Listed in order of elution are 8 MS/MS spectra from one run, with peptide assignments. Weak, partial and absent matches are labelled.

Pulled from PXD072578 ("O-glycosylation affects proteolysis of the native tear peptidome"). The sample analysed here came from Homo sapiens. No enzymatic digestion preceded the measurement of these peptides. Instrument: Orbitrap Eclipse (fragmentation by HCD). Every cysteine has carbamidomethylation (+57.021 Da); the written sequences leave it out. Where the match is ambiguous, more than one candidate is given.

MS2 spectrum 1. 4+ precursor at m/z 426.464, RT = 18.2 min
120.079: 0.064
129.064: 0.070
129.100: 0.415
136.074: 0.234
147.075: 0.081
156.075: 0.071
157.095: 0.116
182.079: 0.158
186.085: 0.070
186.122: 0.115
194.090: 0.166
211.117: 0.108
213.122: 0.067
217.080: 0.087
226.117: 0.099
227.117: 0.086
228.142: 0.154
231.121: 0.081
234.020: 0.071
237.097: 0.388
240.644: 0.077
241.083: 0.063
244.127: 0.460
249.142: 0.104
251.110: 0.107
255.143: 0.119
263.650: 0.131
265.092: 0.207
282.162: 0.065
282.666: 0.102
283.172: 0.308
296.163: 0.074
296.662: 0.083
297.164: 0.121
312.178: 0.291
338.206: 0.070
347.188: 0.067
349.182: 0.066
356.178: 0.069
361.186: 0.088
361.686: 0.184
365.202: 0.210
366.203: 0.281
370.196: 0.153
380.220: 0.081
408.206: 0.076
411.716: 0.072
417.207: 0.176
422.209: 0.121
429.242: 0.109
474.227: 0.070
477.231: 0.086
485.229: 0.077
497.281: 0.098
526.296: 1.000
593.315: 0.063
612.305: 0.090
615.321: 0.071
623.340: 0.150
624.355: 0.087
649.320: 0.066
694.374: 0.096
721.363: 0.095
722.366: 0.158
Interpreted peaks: y2 at 255.143 | y5 at 497.281 | y5²⁺ at 249.142 | y6 at 612.305 | y12²⁺ at 615.321 | b4 at 474.227 | b2-NH3 at 213.122 | precursor-NH3⁴⁺ at 422.209 | imm. Y at 136.074
Peptide candidates: {"KTDEPGKYTADGGKHV": "90%"}
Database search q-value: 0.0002; Species: Homo sapiens; Observed mass: 1701.827 Da; Residues the ladder does not order: K1-E4, P5-A10, G12-K14, H15-V16

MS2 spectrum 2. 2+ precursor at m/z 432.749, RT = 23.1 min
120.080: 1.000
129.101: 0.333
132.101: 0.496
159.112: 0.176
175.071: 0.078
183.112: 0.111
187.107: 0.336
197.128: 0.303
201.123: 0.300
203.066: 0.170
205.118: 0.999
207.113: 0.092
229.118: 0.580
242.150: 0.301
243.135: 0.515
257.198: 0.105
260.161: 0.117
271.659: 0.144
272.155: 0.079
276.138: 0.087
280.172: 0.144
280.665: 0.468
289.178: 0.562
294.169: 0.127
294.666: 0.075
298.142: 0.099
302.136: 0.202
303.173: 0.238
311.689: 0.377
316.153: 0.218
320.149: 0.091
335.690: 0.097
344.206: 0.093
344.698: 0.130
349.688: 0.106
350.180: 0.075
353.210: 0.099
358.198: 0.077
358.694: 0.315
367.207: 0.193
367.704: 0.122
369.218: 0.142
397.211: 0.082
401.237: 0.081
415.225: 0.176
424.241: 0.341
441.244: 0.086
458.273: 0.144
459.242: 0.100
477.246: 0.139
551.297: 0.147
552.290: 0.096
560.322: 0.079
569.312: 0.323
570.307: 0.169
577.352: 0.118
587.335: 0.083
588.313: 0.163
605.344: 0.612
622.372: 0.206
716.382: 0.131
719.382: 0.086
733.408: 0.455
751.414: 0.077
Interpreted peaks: y1 at 132.101 | y2 at 260.161 | b2 at 257.198 | b5 at 458.273 | b6 at 605.344 | b6²⁺ at 303.173 | b7 at 733.408 | b7²⁺ at 367.207 | y2-H2O at 242.150 | y2-NH3 at 243.135 | y7-NH3 at 719.382 | b5-NH3 at 441.244 | b6-H2O at 587.335 | b6-NH3 at 588.313 | b6-H2O²⁺ at 294.169 | b6-NH3²⁺ at 294.666 | b7-NH3 at 716.382 | b7-H2O²⁺ at 358.198 | b7-NH3²⁺ at 358.694 | precursor-NH3²⁺ at 424.241 | imm. F at 120.080
Peptide candidates: {"KKGGSFQL": "95%"}
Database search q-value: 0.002; Species: Homo sapiens; Observed mass: 863.483 Da; Residues the ladder does not order: G3-S5

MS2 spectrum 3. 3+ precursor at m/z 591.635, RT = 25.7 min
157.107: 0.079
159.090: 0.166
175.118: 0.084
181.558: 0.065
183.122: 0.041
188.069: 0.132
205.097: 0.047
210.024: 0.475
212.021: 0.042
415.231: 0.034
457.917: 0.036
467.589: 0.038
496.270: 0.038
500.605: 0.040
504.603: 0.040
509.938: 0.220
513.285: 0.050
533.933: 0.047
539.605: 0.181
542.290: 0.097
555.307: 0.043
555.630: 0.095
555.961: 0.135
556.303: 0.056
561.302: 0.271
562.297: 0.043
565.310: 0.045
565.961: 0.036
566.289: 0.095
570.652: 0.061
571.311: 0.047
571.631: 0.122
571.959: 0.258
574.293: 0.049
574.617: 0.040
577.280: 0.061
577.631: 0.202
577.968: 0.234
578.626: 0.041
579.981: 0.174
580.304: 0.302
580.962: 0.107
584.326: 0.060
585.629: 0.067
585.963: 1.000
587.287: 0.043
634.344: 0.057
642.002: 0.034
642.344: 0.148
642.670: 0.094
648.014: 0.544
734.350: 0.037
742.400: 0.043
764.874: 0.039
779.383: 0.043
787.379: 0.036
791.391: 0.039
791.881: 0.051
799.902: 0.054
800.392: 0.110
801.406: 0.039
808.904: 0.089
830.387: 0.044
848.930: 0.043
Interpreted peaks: nothing assigned
Peptide candidates: no confident match
Observed mass: 1771.883 Da

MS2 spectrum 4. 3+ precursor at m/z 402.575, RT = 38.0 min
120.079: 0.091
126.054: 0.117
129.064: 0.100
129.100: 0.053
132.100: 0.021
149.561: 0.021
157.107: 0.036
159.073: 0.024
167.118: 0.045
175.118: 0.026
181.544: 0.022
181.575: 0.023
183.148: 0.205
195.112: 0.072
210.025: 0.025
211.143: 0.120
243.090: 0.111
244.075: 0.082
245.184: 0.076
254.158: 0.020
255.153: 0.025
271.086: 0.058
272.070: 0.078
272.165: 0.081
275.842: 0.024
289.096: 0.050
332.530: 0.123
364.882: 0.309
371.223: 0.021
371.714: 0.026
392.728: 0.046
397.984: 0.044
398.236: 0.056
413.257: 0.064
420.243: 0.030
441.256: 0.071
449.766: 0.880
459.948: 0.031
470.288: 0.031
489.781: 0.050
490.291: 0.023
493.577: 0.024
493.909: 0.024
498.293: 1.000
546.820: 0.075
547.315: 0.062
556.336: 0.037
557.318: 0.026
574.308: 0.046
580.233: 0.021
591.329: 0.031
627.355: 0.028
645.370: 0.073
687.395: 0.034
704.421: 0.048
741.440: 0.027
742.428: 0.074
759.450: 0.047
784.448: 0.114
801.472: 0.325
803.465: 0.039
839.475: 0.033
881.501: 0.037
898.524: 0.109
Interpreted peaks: y1 at 175.118 | y4 at 591.329 | y5 at 704.421 | y6 at 801.472 | y7 at 898.524 | y7²⁺ at 449.766 | y8²⁺ at 498.293 | y8³⁺ at 332.530 | y9²⁺ at 546.820 | y9³⁺ at 364.882 | b2 at 211.143 | y1-H2O at 157.107 | y4-NH3 at 574.308 | y5-NH3 at 687.395 | y6-NH3 at 784.448 | y6-NH3²⁺ at 392.728 | y7-NH3 at 881.501 | y7-NH3²⁺ at 441.256 | y8-NH3²⁺ at 489.781 | a2 at 183.148 | internal PP-CO at 167.118 | internal PP at 195.112
Peptide candidates: {"LPPPPLYRPR": "99%"}
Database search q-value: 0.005; Species: Homo sapiens; Observed mass: 1204.703 Da; Residues the ladder does not order: Y7-P9

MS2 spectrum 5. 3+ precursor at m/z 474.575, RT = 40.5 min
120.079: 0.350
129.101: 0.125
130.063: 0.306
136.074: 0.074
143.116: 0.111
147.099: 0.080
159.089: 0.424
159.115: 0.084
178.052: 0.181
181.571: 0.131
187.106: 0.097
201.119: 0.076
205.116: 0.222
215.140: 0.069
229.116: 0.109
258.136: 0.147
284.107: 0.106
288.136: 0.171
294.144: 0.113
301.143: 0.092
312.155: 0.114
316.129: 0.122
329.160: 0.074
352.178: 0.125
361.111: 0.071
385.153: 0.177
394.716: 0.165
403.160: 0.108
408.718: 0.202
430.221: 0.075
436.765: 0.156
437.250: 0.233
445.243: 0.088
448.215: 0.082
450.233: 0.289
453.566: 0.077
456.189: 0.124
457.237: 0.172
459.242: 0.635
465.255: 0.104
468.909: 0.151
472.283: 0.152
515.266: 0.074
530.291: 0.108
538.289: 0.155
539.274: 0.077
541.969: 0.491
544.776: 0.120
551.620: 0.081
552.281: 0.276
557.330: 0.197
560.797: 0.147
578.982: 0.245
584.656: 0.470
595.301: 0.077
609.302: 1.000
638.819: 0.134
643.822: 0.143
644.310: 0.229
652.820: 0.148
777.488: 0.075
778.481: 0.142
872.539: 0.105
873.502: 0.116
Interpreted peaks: y2 at 205.116 | b4 at 515.266 | b4²⁺ at 258.136 | b6²⁺ at 352.178 | b7²⁺ at 408.718 | b8²⁺ at 459.242 | b9²⁺ at 552.281 | b10²⁺ at 609.302 | b11²⁺ at 652.820 | y2-H2O at 187.106 | b8-H2O²⁺ at 450.233 | b11-H2O²⁺ at 643.822 | b11-NH3²⁺ at 644.310 | imm. W at 159.089
Peptide candidates: {"RRSDTSLTWNSV": "99%"}
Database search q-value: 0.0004; Species: Homo sapiens; Observed mass: 1420.703 Da; Residues the ladder does not order: R1-D4, T5-S6

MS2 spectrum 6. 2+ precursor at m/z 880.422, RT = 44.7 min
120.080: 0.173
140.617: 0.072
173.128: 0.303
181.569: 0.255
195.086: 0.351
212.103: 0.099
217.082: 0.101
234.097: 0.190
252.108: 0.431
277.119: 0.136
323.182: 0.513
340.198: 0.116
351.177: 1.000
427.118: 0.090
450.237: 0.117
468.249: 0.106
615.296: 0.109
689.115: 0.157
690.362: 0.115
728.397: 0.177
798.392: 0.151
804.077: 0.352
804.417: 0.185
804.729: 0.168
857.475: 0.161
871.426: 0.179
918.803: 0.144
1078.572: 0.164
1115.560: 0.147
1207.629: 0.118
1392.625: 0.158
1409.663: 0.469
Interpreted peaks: y13 at 1409.663 | b2 at 195.086 | b3 at 252.108 | b4 at 351.177 | b8 at 690.362 | b11 at 1078.572 | b12 at 1207.629 | y2-H2O at 277.119 | y13-NH3 at 1392.625 | b3-H2O at 234.097 | a4 at 323.182 | precursor-H2O²⁺ at 871.426 | internal PGG at 212.103 | internal SE at 217.082 | internal PGGK at 340.198 | imm. F at 120.080
Peptide candidates: {"HGGVPGGKQFIENGSEF": "90%"}
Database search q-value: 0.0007; Species: Homo sapiens; Observed mass: 1758.829 Da; Residues the ladder does not order: H1-G2, P5-K8, Q9-I11, N13-F17

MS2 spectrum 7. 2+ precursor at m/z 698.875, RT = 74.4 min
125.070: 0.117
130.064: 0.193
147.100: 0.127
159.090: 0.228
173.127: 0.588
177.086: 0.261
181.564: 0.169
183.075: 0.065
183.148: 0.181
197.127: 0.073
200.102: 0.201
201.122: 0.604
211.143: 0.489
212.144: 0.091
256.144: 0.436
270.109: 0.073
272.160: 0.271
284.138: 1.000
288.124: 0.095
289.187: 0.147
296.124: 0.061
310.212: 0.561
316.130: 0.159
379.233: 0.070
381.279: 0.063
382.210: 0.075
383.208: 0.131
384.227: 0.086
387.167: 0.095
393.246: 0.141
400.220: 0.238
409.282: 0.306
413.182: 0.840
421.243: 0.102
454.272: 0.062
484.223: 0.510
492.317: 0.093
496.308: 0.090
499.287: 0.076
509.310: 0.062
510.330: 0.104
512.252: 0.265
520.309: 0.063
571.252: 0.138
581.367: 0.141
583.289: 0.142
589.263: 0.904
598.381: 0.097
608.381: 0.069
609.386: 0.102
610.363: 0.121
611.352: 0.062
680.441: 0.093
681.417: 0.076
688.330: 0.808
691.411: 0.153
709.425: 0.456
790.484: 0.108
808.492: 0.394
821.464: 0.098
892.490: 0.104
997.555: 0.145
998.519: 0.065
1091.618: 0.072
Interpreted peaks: y2 at 177.086 | y5 at 589.263 | y6 at 688.330 | b2 at 201.122 | b3 at 272.160 | b4 at 400.220 | b6 at 610.363 | b7 at 709.425 | b8 at 808.492 | b10 at 1091.618 | y5-H2O at 571.252 | b4-H2O at 382.210 | b7-H2O at 691.411 | b8-H2O at 790.484 | a2 at 173.127 | internal PL-CO at 183.148 | internal VP at 197.127 | internal AQ at 200.102 | internal PL at 211.143 | internal PW-CO at 256.144 | internal PW at 284.138 | internal PLV at 310.212 | internal WE at 316.130 | internal VPW at 383.208 | internal WEA at 387.167 | internal PLVV at 409.282 | internal PWE at 413.182 | internal PWEA at 484.223 | internal VPWE at 512.252 | imm. W at 159.090
Peptide candidates: {"SLAQPLVVPWEAS": "99%"}
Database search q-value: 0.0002; Species: Homo sapiens; Observed mass: 1395.735 Da; Residues the ladder does not order: S1-L2, P5-L6, P9-W10, A12-S13

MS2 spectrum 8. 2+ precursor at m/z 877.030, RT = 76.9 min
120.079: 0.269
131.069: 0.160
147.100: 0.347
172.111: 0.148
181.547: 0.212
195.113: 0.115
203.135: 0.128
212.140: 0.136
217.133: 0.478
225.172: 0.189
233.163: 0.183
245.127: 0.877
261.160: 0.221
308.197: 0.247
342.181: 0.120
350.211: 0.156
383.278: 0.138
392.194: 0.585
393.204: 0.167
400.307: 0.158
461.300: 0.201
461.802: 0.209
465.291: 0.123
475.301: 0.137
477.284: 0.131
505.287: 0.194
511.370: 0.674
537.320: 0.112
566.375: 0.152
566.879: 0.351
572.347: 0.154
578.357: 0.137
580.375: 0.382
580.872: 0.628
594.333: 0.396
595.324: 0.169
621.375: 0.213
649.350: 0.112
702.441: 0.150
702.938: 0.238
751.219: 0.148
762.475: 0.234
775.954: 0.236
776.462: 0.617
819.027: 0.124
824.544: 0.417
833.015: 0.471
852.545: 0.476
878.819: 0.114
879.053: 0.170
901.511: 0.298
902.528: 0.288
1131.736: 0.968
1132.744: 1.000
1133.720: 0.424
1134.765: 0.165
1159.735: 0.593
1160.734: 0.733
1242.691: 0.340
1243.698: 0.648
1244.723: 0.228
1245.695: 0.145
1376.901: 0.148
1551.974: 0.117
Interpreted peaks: y3 at 350.211 | y5 at 594.333 | y8 at 901.511 | y11 at 1242.691 | b3 at 383.278 | b4 at 511.370 | b7 at 852.545 | b8²⁺ at 475.301 | b10 at 1159.735 | b10²⁺ at 580.375 | b12²⁺ at 702.441 | b13²⁺ at 775.954 | a10 at 1131.736 | internal PPI at 308.197 | internal PPF at 342.181 | internal PFF at 392.194 | imm. F at 120.079 | b12²⁺ 13C at 702.938 | a10 13C at 1132.744 | b10 13C at 1160.734
Peptide candidates: {"RILKPPFPPIPFFLA": "99%"}
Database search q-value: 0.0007; Species: Homo sapiens; Observed mass: 1752.045 Da; Residues the ladder does not order: R1-L3, P5-F7, P9-I10, P11-F12, L14-A15